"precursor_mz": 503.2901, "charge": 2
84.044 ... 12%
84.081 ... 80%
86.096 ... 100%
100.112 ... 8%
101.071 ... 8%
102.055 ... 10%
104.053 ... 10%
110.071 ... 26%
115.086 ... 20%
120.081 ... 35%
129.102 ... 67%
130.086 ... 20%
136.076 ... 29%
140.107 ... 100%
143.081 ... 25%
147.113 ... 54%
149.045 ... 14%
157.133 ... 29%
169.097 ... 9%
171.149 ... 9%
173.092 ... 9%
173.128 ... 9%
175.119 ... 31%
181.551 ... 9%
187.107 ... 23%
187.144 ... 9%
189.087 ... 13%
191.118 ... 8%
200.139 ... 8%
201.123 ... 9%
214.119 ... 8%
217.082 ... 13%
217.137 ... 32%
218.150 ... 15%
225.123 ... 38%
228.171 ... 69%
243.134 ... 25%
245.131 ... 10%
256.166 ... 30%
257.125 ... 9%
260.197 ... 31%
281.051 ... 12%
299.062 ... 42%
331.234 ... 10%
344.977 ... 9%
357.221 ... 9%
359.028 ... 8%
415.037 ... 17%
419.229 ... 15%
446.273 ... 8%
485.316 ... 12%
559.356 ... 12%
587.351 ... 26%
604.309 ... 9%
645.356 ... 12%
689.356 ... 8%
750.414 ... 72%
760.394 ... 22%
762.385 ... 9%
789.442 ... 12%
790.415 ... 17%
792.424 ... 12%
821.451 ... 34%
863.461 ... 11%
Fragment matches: Imm-L/I = 86.096, Imm-K-NH3 = 84.081, y7+ = 750.414, a2+ = 228.171, y1-H2O+ = 129.102, y1+ = 147.113, y8+ = 821.451, b2+ = 256.166, Imm-Y = 136.076, a1+ = 157.133, y6+ = 587.351, y1-NH3+ = 130.086, y2+ = 218.150, b3+ = 419.229, Imm-Q-NH3 = 84.044, y3+ = 331.234, y2-NH3+ = 201.123, internal GQA = 257.125, b5+ = 604.309, y2-H2O+ = 200.139, Imm-Q = 101.071
Rank 1: K[Propionyl]AYGQALAK - 0.85
Mods: propionylation on K1; Chemical formula: C46H76N12O13; Calculated mass: 1004.5655 Da; Error: +0.2 ppm; Protein match: Transketolase (TKT, P29401); Location: 319-327; Neutral mass: 1004.566 Da; Stretches of unproven order: G4-Q5

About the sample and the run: Species listed for the study: Escherichia coli and Homo sapiens. Enzyme used for proteolysis: trypsin. Fragmentation: HCD; instrument: Orbitrap Eclipse.